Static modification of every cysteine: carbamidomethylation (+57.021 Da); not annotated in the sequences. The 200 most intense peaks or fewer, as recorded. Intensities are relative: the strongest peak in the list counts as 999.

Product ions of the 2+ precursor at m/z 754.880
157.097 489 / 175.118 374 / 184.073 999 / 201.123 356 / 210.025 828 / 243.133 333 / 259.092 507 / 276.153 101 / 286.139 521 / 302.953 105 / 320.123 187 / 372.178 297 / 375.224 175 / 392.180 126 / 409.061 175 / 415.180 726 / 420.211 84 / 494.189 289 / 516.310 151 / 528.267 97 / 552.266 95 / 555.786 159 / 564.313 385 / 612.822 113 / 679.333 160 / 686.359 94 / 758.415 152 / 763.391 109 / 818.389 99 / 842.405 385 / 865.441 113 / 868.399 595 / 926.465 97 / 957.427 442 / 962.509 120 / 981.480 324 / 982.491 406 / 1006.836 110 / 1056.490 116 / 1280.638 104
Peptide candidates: {"(carb)-IEEILSNYEVEK": "strong"}
Share of listed intensity explained: 34%
Bond coverage: 7 of 11
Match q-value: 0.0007
Source protein: Apolipoprotein B-100 (LOC106571178, A0A1S3M854)
Residues: 2146-2157
Organism: Salmo salar
Neutral mass: 1507.745 Da
Residues whose order the peaks leave open: S6-E9, E11-K12
Peak assignments: 276.153 y2, 375.224 y3, 868.399 y7, 981.480 y8, 157.097 b1, 286.139 b2, 415.180 b3, 528.267 b4, 372.178 int EEI, 392.180 int YEV, 494.189 int SNYE

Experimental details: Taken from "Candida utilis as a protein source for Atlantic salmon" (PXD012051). Biological source: Salmo salar. Recorded for this sample: material: blood plasma. For digestion, trypsin was used. For these measurements the instrument was Q Exactive.